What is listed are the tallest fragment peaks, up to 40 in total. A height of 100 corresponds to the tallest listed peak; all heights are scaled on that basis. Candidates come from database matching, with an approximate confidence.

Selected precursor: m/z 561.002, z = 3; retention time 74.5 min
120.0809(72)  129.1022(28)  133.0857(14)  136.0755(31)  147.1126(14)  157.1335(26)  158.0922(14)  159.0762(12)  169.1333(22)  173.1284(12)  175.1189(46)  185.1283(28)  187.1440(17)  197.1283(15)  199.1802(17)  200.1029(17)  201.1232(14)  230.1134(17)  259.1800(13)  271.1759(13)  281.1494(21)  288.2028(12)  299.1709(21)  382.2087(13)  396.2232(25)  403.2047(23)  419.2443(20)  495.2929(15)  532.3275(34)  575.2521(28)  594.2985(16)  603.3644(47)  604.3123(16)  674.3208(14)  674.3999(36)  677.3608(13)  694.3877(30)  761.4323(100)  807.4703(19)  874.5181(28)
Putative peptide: IANPVAQILSAALMLR
P(correct): 99%
Mods: none; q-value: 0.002; Protein match: 3-isopropylmalate dehydrogenase (leuB, B6ELJ9); Position in protein: 296-311; Species: Aliivibrio salmonicida; Neutral mass: 1679.984 Da
Marked peaks:
  175.1189 y1
  288.2028 y2
  419.2443 y3
  532.3275 y4
  603.3644 y5
  674.3999 y6
  761.4323 y7
  874.5181 y8
  185.1283 b2
  299.1709 b3
  396.2232 b4
  495.2929 b5
  694.3877 b7
  807.4703 b8
  158.0922 y1-NH3
  677.3608 b7-NH3
  157.1335 a2
  271.1759 a3
  159.0762 internal SA
  169.1333 internal PV-CO
  173.1284 internal LS-CO
  197.1283 internal PV
  200.1029 internal AQ
  201.1232 internal LS
  230.1134 internal SAA
  382.2087 internal ANPV

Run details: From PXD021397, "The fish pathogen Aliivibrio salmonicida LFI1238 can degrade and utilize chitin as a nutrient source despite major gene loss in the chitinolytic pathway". Sample source (organism): Aliivibrio salmonicida LFI1238. Experimental condition: strain: LFI1238; medium: minimal medium with 1% beta-chitin as sole carbon source; time: mid-exponential phase. Proteolysis was carried out with trypsin. Mass spectrometer: Q Exactive. Fragmentation method: HCD.